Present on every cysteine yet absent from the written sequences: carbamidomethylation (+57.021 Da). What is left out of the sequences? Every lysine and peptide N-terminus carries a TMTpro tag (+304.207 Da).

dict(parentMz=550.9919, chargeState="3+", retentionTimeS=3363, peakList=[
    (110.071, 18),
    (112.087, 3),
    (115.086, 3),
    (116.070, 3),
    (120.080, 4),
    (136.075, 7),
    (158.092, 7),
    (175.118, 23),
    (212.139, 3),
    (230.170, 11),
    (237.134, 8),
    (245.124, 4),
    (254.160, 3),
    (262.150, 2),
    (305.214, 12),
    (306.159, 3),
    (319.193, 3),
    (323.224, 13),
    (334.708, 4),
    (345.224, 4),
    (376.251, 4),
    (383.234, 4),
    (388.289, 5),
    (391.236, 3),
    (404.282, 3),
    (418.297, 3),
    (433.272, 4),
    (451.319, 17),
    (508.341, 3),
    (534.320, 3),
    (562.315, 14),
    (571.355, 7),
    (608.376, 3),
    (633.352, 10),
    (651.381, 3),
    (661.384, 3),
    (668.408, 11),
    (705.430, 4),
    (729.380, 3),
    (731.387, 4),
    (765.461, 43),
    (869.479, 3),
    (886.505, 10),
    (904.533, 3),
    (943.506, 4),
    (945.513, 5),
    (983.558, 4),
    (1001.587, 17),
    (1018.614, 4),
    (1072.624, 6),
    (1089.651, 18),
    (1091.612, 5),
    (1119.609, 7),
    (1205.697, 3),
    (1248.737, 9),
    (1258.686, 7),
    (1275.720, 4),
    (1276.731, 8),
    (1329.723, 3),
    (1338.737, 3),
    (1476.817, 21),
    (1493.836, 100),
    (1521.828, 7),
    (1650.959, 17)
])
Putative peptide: AGEAPRPPPVLSR - near certain
Molecular formula: C67[13C]7H124N20[15N]2O20; Precursor mass error: +0.1 ppm; Share of listed intensity explained: 49%; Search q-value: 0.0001; Protein's organism: Mus musculus; Observed mass: 1649.954 Da
Annotated peaks:
112.087  Imm-R-17
158.092  y1-17
175.118  y1
245.124  y2-17
254.160  internal-PR
262.150  y2
305.214  whole tag
334.708  y6^2+
376.251  b1
383.234  y7^2+
391.236  internal-PPPV
433.272  b2
534.320  a3
562.315  b3
571.355  y5
633.352  b4
651.381  y6-17
668.408  y6
765.461  y7
869.479  b6-17
886.505  b6
904.533  y8-17
983.558  b7
1001.587  y9-17
1018.614  y9
1072.624  y10-17
1089.651  y10
1248.737  a10
1258.686  y12-17
1275.720  y12
1276.731  b10
1650.959  precursor

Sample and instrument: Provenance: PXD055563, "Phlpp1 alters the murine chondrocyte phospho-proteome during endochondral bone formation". Species sampled: Mus musculus. Experimental condition: material: chondrocytes; extract: total protein (unenriched); fraction: 12. The protease here was trypsin. The measurements were made on Orbitrap Fusion Lumos.